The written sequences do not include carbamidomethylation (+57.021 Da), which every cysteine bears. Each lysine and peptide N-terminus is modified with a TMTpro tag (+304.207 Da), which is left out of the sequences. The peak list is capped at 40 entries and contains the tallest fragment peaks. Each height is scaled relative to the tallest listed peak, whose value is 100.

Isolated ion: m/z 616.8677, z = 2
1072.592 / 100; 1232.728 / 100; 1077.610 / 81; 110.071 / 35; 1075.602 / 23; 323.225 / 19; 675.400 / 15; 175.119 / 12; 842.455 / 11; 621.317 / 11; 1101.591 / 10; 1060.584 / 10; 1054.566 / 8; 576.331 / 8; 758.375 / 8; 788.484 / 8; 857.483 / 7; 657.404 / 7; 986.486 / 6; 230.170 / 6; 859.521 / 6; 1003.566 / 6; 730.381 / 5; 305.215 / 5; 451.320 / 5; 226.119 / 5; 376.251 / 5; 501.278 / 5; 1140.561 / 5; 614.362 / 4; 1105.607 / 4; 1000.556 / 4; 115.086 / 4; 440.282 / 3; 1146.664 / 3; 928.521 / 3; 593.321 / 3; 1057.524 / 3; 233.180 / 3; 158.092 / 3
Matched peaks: y1 +R 175.12, y6 657.40, y8 +AE 857.48, b1 +A 376.25, b3 +AE 576.33, b4 +V 675.40, b5 +I 788.48, b6 +A 859.52, y1-NH3 158.09, precursor 1232.73, tag ion 305.22
Proposed sequence: AAEVIAQAR
Estimated confidence: fairly confident, 85%
Competing matches: anything else, doubtful, 15%
Calculated mass: 1231.7209 Da
Error: -0.1 ppm
Matched intensity: 31%
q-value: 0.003
From protein: Dihydropyrimidinase-related protein 2 (Dpysl2, P47942)
Observed mass: 1231.721 Da
Termini: one end was not made by the enzyme
Order taken from the database: A2-E3, Q7-A8

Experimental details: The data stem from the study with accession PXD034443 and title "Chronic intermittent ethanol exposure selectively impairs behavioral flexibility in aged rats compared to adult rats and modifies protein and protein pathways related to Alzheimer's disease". The sample was taken from Rattus norvegicus. Recorded for this sample: material: hippocampus; time: young adult (8 weeks old at start); tmt mix: ethanol gavage and water gavage rats; fraction: 22. Proteins were cut into peptides with trypsin. Note that the instrument was Q Exactive HF.